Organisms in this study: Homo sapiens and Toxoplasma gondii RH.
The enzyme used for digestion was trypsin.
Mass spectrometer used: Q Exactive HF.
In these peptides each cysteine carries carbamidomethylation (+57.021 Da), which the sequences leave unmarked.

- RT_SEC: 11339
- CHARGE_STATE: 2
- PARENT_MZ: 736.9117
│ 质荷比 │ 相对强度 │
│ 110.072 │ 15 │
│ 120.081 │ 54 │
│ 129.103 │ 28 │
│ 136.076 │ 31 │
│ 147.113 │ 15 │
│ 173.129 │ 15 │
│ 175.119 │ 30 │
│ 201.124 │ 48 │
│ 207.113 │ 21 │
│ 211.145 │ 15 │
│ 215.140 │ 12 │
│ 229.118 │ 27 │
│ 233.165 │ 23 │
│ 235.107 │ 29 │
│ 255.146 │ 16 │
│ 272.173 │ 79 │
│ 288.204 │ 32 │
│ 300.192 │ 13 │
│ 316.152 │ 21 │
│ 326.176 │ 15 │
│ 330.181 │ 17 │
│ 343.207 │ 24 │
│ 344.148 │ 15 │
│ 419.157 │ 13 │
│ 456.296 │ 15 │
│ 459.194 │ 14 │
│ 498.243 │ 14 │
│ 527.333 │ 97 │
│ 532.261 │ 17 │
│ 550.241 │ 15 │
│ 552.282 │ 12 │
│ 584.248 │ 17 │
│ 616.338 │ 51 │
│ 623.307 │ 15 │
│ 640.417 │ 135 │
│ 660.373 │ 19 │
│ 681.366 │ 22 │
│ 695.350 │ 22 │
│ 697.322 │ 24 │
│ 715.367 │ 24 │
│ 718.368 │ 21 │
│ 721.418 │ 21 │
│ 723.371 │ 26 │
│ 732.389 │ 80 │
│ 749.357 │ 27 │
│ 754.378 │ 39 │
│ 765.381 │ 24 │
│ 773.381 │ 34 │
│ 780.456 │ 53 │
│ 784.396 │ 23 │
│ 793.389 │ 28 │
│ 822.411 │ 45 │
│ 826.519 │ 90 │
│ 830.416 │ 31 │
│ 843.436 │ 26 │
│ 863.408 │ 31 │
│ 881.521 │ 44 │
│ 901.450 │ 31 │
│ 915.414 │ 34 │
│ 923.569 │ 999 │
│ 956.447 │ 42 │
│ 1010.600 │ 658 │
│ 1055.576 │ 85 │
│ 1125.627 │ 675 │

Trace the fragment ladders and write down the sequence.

Precursor m/z = 736.9117, charge = 2+, neutral mass = 1471.809 Da.

y ladder, read from the C-terminal end, beginning with water plus a proton (19.018):
y1 175.119: +156.101 = R
y2 272.173: +97.054 = P
y3 343.207: +71.034 = A
y4 456.296: +113.089 = L/I
y5 527.333: +71.037 = A
y6 640.417: +113.084 = L/I
y8 826.519: +186.102 = tentatively S + V, order unknown
y9 923.569: +97.050 = P
y10 1010.600: +87.031 = S
y11 1125.627: +115.027 = D
The gap from the last y ion to the whole peptide (MH+) is 347.19, which corresponds to a gap that this step does not resolve

b series, reading in from the N-terminus, initial value a proton (1.007):
b2 235.107: +234.100 = tentatively A + Y, or F + S, or H + P, order unknown
b? 550.241: +315.134 = tentatively E + W, order unknown

Given the precursor mass, the b ion at 235.107 and the y ion at 1125.627 break bonds that are 113.09 apart: L/I

Partial sequence: [234.100]LDSP[186.102]LALAPR. Any L could be I.

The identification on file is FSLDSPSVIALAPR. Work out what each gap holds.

The gap of 234.100 is FS, calculated 234.100.
The gap of 186.102 is SV, calculated 186.100.
Its calculated mass is 1471.803 Da, and the precursor gives 1471.809.

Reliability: 99%
Peak identities: 923.57 [y9]; 1125.63 [y11]; 1010.60 [y10]; 640.42 [y6]; 527.33 [y5]; 826.52 [y8]; 272.17 [y2]; 120.08 [immonium F]; 201.12 [int SL]; 175.12 [y1]; 235.11 [b2]; 229.12 [int LD]; 343.21 [y3]; 207.11 [a2]; 316.15 [int SLD]; 330.18 [b3-H2O]; 255.15 [y2-NH3]; 173.13 [int SL-CO]; 326.18 [y3-NH3]; 550.24 [b5]; 456.30 [y4]; 300.19 [int SVI]